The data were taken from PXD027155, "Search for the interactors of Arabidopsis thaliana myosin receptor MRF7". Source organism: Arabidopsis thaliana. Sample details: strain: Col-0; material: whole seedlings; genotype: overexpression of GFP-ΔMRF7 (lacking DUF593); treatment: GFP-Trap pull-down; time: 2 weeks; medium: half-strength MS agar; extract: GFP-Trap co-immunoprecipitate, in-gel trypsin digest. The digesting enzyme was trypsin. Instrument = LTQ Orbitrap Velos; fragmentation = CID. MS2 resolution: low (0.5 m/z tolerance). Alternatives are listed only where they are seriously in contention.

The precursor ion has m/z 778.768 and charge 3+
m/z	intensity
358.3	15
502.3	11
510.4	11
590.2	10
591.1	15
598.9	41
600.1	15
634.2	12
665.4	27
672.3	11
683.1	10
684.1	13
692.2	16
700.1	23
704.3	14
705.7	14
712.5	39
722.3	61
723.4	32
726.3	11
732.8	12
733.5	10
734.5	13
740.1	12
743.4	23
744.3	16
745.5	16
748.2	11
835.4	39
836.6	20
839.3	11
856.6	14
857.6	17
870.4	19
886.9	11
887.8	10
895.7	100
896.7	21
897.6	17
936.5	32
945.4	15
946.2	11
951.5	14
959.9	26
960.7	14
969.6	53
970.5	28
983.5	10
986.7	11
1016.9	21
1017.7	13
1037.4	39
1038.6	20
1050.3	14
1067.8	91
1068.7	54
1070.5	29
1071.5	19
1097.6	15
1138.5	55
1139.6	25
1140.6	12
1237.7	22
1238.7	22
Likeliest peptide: TVTDKPTLIKVTTTIGYGSPNK
Confidence: confident, 99%
Molecular formula: C104H176N26O34
Calculated monoisotopic mass: 2333.2842 Da
Share of listed intensity explained: 61%
Backbone bonds with an ion: 14 of 21
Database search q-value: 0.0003
Neutral mass: 2333.282 Da
Peak labels: 358.3 is y3 | 502.3 is y5 | 665.4 is y6 | 722.3 is y7 | 835.4 is y8 | 936.5 is y9 | 1138.5 is y11 | 1237.7 is y12 | 740.1 is y14++ | 895.7 is y17++ | 959.9 is y18++ | 1067.8 is y20++ | 712.5 is y20+++ | 743.4 is b7 | 856.6 is b8 | 969.6 is b9 | 598.9 is b11++ | 700.1 is b13++ | 704.3 is y7-H2O | 726.3 is b7-NH3 | 951.5 is b9-H2O | 1037.4 is y10 or b20++ | 723.4 is y7 isotope | 836.6 is y8 isotope | 970.5 is b9 isotope | 1139.6 is y11 isotope | 1238.7 is y12 isotope